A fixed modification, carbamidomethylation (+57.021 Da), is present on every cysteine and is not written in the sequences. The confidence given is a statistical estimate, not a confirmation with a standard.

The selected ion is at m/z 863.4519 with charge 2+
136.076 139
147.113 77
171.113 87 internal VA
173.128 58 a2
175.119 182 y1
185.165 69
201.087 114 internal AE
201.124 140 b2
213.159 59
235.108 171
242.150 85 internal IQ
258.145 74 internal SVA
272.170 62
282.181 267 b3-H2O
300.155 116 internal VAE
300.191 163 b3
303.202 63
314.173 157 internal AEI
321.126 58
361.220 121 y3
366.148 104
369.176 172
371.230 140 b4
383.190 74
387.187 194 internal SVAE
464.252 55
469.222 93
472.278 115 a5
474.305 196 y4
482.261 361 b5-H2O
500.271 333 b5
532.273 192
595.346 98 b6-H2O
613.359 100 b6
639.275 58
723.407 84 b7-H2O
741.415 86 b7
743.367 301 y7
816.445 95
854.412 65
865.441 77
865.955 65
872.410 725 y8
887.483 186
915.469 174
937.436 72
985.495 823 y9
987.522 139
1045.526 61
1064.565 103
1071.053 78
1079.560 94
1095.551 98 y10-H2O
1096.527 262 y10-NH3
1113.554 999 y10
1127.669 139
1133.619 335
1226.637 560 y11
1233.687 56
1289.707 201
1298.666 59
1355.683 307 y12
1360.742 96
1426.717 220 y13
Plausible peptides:
* LSVAEIQLEN[-17.0265]GDISVR: medium, 70%
Observed mass: 1724.889 Da

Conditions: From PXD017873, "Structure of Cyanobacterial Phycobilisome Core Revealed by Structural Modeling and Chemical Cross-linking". The material is from Synechocystis sp. PCC 6803 substr. GT-S. The study aims to model the structure of the cyanobacterial phycobilisome core and its coupling to the photosystems. Isolated phycobilisome core preparations were cross-linked with an isotope-coded cross-linker, and the cross-links were identified by mass spectrometry. The cross-link restraints were combined with homology modeling. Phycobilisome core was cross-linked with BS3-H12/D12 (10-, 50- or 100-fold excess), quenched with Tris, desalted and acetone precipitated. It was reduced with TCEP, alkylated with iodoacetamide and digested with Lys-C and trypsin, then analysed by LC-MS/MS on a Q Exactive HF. Sample conditions: treatment: BS3 chemical cross-linking. Peptides were generated by digestion with trypsin. Analysis was carried out on Q Exactive HF.